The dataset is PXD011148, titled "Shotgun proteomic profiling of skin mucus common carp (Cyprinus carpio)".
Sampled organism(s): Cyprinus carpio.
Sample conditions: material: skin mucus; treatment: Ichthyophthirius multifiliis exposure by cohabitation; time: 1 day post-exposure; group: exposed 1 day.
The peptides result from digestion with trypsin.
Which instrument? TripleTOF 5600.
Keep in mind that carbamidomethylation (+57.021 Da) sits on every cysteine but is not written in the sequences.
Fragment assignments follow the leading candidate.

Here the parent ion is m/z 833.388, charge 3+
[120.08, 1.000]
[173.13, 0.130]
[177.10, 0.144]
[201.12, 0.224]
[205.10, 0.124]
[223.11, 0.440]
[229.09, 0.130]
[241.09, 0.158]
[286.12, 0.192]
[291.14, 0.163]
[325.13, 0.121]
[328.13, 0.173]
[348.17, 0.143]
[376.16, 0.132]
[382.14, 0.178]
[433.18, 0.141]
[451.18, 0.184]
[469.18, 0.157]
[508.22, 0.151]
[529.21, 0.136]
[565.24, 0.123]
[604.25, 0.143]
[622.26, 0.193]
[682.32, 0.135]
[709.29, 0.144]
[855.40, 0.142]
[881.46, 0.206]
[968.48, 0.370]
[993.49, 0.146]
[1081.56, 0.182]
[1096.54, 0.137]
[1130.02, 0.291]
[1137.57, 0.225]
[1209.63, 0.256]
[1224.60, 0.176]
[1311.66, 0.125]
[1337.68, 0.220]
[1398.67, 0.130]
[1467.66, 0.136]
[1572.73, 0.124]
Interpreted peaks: immonium F at 120.08, b5+ at 286.12, b7-H2O+ at 382.14, b4+ at 229.09, b6-H2O+ at 325.13
Top candidate: GGGGGGGGGGGGGGGGGGGAPGGLGGLFQGGMPR - uncertain
Neutral mass: 2497.142 Da